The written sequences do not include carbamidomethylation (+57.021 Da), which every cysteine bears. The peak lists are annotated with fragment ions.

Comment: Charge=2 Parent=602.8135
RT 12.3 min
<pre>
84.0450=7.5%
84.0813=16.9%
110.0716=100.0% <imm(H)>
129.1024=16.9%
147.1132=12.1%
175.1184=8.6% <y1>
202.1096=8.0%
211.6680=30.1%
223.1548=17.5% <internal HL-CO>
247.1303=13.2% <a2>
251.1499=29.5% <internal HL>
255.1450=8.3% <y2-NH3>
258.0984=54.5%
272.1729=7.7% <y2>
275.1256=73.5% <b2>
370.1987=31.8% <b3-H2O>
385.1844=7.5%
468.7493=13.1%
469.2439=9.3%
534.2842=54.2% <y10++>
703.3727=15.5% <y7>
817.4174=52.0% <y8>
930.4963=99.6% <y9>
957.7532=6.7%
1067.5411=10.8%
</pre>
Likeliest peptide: HHLNGTATTPR - confident, 99%
Modifications: none | Elemental formula: C50H81N19O16 | Monoisotopic mass: 1203.6109 Da | Mass error: +1.3 ppm | Share of listed intensity explained: 73% | Cleavages seen: 6 of 10 | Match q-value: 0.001 | Observed mass: 1203.612 Da

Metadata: Proteolysis was carried out with trypsin. Data were collected on Q Exactive HF.